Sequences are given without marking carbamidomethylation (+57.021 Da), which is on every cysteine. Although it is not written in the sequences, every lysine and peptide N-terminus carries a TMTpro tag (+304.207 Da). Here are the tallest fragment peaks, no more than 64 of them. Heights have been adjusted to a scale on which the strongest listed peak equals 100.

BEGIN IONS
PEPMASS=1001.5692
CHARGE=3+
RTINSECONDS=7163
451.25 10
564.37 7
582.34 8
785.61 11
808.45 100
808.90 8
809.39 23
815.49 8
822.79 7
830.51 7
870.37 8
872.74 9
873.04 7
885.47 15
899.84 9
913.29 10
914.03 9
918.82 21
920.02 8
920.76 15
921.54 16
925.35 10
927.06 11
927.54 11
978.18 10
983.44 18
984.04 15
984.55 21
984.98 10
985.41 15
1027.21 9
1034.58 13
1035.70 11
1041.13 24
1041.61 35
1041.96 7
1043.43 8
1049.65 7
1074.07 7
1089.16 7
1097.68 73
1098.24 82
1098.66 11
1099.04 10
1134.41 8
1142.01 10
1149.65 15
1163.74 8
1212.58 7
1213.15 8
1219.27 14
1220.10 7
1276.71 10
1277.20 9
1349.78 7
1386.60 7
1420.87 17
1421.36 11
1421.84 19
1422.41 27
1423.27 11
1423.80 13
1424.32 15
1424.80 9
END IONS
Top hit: SWPFNLEEIKDLLPEMK selected as M+1 (fairly high)
Mods: only the fixed ones | Backbone bonds with an ion: 9 of 16 | Protein: Ribonuclease T2 (RNASET2, F7ASF6) | Observed mass: 3001.686 Da (M+1 peak) | Residues the ladder does not order: S1-W2, P3-L6, E7-I9, P14-E15
Assignments:
m/z 451.25: y(1)
m/z 564.37: y(2)-18
m/z 582.34: y(2)
m/z 808.45: y(4)
m/z 808.90: y(15)^3+
m/z 921.54: y(5)
m/z 927.06: b(10)^2+
m/z 984.55: b(11)^2+
m/z 1034.58: y(6)
m/z 1035.70: y(6) isotope
m/z 1041.13: b(12)^2+
m/z 1049.65: b(6)
m/z 1097.68: b(13)^2+
m/z 1149.65: y(7)
m/z 1213.15: y(15)^2+
m/z 1420.87: b(9)

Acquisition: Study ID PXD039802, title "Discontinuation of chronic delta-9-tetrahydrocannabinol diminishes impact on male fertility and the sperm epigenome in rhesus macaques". The biological material was derived from Macaca mulatta. Recorded for this sample: run type: fraction series; material: seminal fluid; mixed conditions: pre-THC, moderate THC, heavy THC and post-discontinuation samples plus pooled reference. enzyme=trypsin. The mass spectrometer used for acquisition was Orbitrap Fusion. Fragment masses are of low resolution, good to about 0.5 m/z.